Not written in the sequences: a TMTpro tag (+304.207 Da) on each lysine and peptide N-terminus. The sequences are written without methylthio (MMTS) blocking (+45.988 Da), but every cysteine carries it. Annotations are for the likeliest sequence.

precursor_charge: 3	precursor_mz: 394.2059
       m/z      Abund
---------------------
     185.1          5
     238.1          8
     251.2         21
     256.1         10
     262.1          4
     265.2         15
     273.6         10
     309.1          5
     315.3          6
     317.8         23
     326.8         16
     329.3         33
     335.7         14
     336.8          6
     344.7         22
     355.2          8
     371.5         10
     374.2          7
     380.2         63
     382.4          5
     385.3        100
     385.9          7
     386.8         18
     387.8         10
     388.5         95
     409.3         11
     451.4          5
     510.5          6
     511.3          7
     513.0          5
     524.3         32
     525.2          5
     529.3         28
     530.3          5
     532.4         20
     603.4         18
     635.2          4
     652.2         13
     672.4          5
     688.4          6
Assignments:
262.1  y2
265.2  b2^2
317.8  y5-H2O^2
326.8  y5^2
329.3  b3^2
388.5  precursor-H2O^3
409.3  y3
511.3  b2-H2O
524.3  y4
525.2  y4 13C
529.3  b2
530.3  b2 13C
652.2  y5
Best candidate: SHQDFSR
Confidence in the match: 95%
Modifications: only the fixed ones | Monoisotopic mass: 1179.5957 Da | Share of listed intensity explained: 42% | Bonds covered: 4 of 6 | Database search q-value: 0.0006 | From protein: Cytoskeleton-associated protein 4 (CKAP4, Q07065) | Position in protein: 140-146 | Taxon: Homo sapiens | Precursor neutral mass: 1179.596 Da | Stretches of unproven order: S1-H2, S6-R7

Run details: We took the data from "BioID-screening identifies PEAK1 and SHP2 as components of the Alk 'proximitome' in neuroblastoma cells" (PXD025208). The sample material stems from Homo sapiens. The sample: strain: neuroblastoma cell line expressing inducible ALK-BirA*; material: cells; extract: streptavidin pull-down of biotinylated proteins. Protease for the digest: trypsin. Run on Orbitrap Fusion Lumos, fragmented with CID. Fragment tolerance: 0.5 m/z.